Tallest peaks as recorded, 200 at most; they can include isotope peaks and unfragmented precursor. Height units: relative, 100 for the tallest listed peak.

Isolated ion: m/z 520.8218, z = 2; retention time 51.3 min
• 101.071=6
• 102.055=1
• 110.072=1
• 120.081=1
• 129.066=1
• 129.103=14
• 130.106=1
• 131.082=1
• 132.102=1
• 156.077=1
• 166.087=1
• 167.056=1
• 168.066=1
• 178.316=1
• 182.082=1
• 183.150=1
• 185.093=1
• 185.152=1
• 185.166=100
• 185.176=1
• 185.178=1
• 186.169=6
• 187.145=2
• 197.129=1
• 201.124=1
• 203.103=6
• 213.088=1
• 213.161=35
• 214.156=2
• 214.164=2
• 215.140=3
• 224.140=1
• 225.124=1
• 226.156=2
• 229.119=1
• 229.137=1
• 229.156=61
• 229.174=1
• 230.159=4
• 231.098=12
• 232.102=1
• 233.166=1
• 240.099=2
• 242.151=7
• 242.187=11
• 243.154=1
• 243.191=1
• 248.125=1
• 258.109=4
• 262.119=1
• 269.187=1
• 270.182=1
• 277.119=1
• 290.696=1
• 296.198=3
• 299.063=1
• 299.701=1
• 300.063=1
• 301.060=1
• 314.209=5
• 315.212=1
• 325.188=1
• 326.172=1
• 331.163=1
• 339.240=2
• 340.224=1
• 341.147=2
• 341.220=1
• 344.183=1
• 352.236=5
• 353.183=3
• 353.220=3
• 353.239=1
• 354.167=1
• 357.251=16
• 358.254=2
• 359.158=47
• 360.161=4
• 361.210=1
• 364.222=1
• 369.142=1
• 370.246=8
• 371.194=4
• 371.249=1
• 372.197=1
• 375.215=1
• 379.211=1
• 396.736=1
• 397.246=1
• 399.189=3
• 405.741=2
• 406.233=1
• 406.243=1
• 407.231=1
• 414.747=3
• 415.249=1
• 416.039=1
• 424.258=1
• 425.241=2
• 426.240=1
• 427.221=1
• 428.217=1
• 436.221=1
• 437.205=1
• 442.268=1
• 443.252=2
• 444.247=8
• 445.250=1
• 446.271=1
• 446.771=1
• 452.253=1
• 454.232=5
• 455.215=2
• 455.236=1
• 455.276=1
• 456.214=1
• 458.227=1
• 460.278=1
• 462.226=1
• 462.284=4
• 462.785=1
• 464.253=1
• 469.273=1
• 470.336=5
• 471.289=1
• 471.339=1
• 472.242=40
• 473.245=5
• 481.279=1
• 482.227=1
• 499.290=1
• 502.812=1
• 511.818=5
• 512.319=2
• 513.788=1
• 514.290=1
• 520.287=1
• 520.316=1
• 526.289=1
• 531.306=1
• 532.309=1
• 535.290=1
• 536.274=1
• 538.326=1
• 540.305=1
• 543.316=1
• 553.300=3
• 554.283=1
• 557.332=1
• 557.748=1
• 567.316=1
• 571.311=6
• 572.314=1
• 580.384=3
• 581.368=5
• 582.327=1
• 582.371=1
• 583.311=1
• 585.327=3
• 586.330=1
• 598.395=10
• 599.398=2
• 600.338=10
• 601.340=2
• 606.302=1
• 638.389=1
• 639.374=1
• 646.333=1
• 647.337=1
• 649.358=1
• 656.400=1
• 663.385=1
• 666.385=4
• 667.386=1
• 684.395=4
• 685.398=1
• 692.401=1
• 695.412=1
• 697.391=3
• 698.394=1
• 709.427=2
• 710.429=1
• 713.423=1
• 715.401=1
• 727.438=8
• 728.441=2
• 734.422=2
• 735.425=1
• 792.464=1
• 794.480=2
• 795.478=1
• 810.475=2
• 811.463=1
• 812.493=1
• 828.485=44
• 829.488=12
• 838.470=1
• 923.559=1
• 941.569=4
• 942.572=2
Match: VITEQLKPL
How sure: 99%
Lower-ranked matches: none
Modified residues: none
Chemical formula: C48H85N11O14
Precursor mass error: +1.2 ppm
Cleavages seen: 8 of 8
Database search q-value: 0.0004
Species: Homo sapiens
Peak assignments: y1 132.102, y2 229.156, y3 357.251, y4 470.336, y5 598.395, y5^2 299.701, y6 727.438, y6^2 364.222, y7 828.485, y7^2 414.747, y8 941.569, y8^2 471.289, b2 213.161, b3 314.209, b4 443.252, b5 571.311, b6 684.395, b7 812.493, b8^2 455.276, y3-H2O 339.240, y3-NH3 340.224, y5-NH3 581.368, y6-H2O 709.427, y7-H2O 810.475, y7-NH3 811.463, y7-H2O^2 405.741, y7-NH3^2 406.233, y8-H2O 923.559, y8-H2O^2 462.284, b3-H2O 296.198, b4-H2O 425.241, b5-H2O 553.300, b5-NH3 554.283, b6-H2O 666.385, b7-H2O 794.480, b8-H2O^2 446.271, a2 185.166, a5 543.316, a6 656.400, parent-H2O^2 511.818, internal IT-CO 187.145, internal IT-H2O 197.129, internal TE-CO 203.103, internal TE-H2O 213.088, internal QL-CO 214.156, internal IT 215.140, internal KP 226.156, internal TE 231.098, internal EQ-H2O 240.099, internal QL 242.151, internal LK 242.187, internal EQ 258.109, internal ITE-H2O 326.172, internal TEQ-H2O 341.147, internal ITE 344.183, internal EQL-H2O 353.183, internal TEQ 359.158, internal QLK 370.246, internal EQL 371.194, internal ITEQ 472.242, internal EQLK 499.290, imm(Q) 101.071, imm(E) 102.055, a2+i 186.169, b2+i 214.164, y2+i 230.159, internal TE+i 232.102, internal QL+i 243.154, internal LK+i 243.191, b3+i 315.212, y3+i 358.254, internal TEQ+i 360.161, internal QLK+i 371.249, internal EQL+i 372.197, y7-H2O^2+i 406.243, y7^2+i 415.249, b8-H2O^2+i 446.771, y8-H2O^2+i 462.785, y4+i 471.339, internal ITEQ+i 473.245, parent-H2O^2+i 512.319, b5+i 572.314, y5-NH3+i 582.371, y5+i 599.398, b6-H2O+i 667.386, b6+i 685.398, y6-H2O+i 710.429, y6+i 728.441, b7-H2O+i 795.478, y7+i 829.488, y8+i 942.572

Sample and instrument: Biological source: Homo sapiens. The sample: method: Orbitrap Fusion Lumos, chymotrypsin digest, EThcD. Digested with chymotrypsin. Fragmentation mode: HCD.